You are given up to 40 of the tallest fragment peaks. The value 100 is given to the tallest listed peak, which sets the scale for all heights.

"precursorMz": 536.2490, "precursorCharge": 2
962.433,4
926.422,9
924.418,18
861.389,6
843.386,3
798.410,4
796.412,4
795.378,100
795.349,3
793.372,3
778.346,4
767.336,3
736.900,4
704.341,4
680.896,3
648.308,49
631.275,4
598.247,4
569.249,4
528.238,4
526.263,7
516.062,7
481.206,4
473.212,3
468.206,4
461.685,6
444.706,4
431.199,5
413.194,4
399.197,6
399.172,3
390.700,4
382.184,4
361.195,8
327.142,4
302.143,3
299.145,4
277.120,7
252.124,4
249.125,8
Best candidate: FEFGTEWR (0.99)
Mods: none; Chemical formula: C51H66N12O14; Calculated monoisotopic mass: 1070.4821 Da; Precursor error: +1.2 ppm; Explained intensity: 61%; Protein match: TonB-linked outer membrane protein, SusC/RagA family (SAMN05444388_10228, A0A1M5IBV6); Protein positions: 687-694; Species: Flavobacterium johnsoniae; Precursor neutral mass: 1070.483 Da; Termini: one end was not made by the enzyme
Fragment assignments: 795.378 (y6) | 648.308 (y5) | 924.418 (y7) | 361.195 (y2) | 249.125 (a2) | 277.120 (b2) | 481.206 (b4) | 631.275 (y5-17) | 778.346 (y6-17) | 473.212 (y3-17)

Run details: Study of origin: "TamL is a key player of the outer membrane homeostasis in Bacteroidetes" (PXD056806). Species sampled: Flavobacterium johnsoniae. Conditions of this sample: medium: CYE medium. Digestion protease: trypsin. The mass spectrometer was timsTOF Pro.